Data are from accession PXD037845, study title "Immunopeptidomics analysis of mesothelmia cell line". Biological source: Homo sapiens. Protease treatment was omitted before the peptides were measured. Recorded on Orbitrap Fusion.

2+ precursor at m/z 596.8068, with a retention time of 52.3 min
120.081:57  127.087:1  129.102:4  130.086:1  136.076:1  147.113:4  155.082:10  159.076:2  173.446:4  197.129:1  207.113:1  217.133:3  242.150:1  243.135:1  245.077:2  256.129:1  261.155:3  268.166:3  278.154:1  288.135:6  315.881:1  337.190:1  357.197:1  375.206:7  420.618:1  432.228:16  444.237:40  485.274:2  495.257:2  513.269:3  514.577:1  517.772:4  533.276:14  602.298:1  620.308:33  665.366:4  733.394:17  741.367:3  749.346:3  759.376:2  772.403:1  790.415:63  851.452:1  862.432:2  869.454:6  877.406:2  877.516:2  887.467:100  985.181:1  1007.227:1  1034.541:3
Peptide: ASFPGISTGPMK
Estimated confidence: very strong
Modifications: none
Formula: C53H85N13O16S
Bonds covered: 10 of 11
Measured neutral mass: 1191.599 Da
Stretches of unproven order: A1-S2
Ion assignments:
mz,ion
120.081,immonium F
127.087,internal PG-CO
129.102,y1-H2O
130.086,y1-NH3
147.113,y1
155.082,internal PG
159.076,b2
256.129,internal TGP
268.166,internal PGI
278.154,y2
288.135,b3-H2O
357.197,y3-H2O
375.206,y3
432.228,y4
444.237,y9++
513.269,internal PGISTG
517.772,y10++
533.276,y5
602.298,y6-H2O
620.308,y6
733.394,y7
772.403,y8-H2O
790.415,y8
869.454,y9-H2O
887.467,y9
1034.541,y10